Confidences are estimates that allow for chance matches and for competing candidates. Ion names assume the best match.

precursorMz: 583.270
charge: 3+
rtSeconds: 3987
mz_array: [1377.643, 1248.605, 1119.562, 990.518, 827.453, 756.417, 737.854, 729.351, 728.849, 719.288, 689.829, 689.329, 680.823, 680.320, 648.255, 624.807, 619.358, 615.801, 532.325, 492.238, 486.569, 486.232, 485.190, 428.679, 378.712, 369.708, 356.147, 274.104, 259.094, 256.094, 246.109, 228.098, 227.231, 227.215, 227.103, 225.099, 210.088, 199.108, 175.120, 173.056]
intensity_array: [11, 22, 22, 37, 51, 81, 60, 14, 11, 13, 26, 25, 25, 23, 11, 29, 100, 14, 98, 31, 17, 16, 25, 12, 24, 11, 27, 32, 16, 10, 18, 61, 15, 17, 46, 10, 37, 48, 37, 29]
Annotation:
  175.12 y(1)
  532.33 y(4)
  619.36 y(5)
  756.42 y(6)
  378.71 y(6)++
  827.45 y(7)
  990.52 y(8)
  1119.56 y(9)
  1248.61 y(10)
  624.81 y(10)++
  1377.64 y(11)
  689.33 y(11)++
  737.85 y(12)++
  492.24 y(12)+++
  173.06 b(2)
  274.10 b(3)
  369.71 y(6)-H2O++
  615.80 y(10)-H2O++
  680.32 y(11)-H2O++
  728.85 y(12)-H2O++
  256.09 b(3)-H2O
  246.11 a(3)
  199.11 int. TP
  225.10 int. HS
  227.10 int. PE
  259.09 int. EE
  356.15 int. PEE
  485.19 int. PEEE
  648.26 int. PEEEY
  719.29 int. PEEEYA
  680.82 y(11)-H2O++ M+1
  689.83 y(11)++ M+1
  729.35 y(12)-H2O++ M+1
Candidate peptides:
1. DGTPEEEYAHSPFIR (confidence 0.99)
PTMs: none
Molecular formula: C77H110N20O27
Backbone bonds with an ion: 11 of 14
Protein match: Caveolin (cav1, Q6YLH9)
Residues: 7-21

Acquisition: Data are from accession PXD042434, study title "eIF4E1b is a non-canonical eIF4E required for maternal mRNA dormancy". The sample originates from Danio rerio. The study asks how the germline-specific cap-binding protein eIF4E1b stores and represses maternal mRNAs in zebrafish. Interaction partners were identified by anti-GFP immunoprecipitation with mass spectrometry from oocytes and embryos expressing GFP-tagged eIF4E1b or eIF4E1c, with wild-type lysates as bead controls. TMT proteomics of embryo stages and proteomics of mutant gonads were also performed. Protease for the digest: trypsin. Precursors were fragmented using HCD.